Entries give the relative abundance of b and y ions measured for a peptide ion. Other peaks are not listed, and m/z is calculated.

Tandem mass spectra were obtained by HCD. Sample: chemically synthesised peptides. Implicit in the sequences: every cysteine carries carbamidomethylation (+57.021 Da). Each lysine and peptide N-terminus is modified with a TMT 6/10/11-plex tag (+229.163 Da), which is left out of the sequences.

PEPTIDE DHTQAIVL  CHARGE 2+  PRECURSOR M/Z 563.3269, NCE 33
231.170=50 = y2
356.185=290 = b4 2+
391.703=999 = b5 2+
448.245=150 = b6 2+
482.256=20 = b2
497.780=20 = b7 2+
583.304=20 = b3
711.362=20 = b4
782.399=70 = b5
895.484=30 = b6

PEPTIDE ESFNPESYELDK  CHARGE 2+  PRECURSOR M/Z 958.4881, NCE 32
359.213=310 = b1
376.276=999 = y1
446.245=220 = b2
491.303=180 = y2
593.313=270 = b3
604.387=220 = y3
605.314=20 = y8 2+
662.335=30 = y9 2+
707.356=749 = b4
733.429=140 = y4
804.409=30 = b5
896.493=120 = y5
933.452=190 = b6
983.525=210 = y6
1020.484=90 = b7
1112.567=40 = y7
1183.547=50 = b8
1209.620=440 = y8
1312.589=110 = b9
1323.663=100 = y9
1425.674=40 = b10
1470.731=40 = y10
1540.700=210 = b11
1557.763=90 = y11

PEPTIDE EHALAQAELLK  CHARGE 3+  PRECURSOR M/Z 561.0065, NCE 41
248.639=509 = b2 2+
284.158=699 = b3 2+
340.700=420 = b4 2+
359.213=250 = b1
376.219=300 = b5 2+
376.276=789 = y1
440.248=240 = b6 2+
475.766=70 = b7 2+
489.360=719 = y2
496.272=789 = b2
567.309=999 = b3
602.444=350 = y3
680.393=390 = b4
731.486=200 = y4
751.430=360 = b5
802.524=180 = y5
879.489=60 = b6
930.582=10 = y6
950.526=20 = b7
1001.619=20 = y7
1079.568=20 = b8

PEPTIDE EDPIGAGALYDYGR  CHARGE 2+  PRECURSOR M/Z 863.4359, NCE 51
175.119=609 = y1
232.140=150 = y2
359.213=500 = b1
395.204=589 = y3
474.240=999 = b2
510.231=30 = y4
571.292=260 = b3
673.294=10 = y5
684.377=80 = b4
741.398=170 = b5
812.435=50 = b6
869.457=90 = b7
940.494=20 = b8

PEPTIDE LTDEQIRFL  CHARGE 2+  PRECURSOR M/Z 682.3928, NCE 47
132.102=40 = y1
279.170=140 = y2
343.254=430 = b1
435.271=170 = y3
444.302=190 = b2
511.269=10 = y8 2+
543.311=30 = b7 2+
548.355=60 = y4
559.329=999 = b3
676.414=120 = y5
688.371=490 = b4
805.457=270 = y6
816.430=320 = b5
920.484=30 = y7
929.514=50 = b6
1021.531=70 = y8

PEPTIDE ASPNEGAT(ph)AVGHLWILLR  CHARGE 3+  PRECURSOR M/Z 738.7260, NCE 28
175.119=240 = y1
288.203=90 = y2
301.207=50 = b1
388.239=110 = b2
401.287=190 = y3
475.800=400 = y7 2+
504.311=809 = y8 2+
514.371=180 = y4
553.845=270 = y9 2+
589.364=519 = y10 2+
599.335=170 = b4
679.871=40 = y11 2+
700.450=699 = y5
701.322=310 = b12 2+
728.378=270 = b5
757.864=300 = b13 2+
785.399=200 = b6
813.535=370 = y6
850.903=100 = b14 2+
856.436=300 = b7
907.445=70 = b15 2+
950.593=260 = y7
963.987=80 = b16 2+
1007.615=999 = y8
1106.683=250 = y9
1177.720=70 = y10
1207.556=150 = b10
1264.577=80 = b11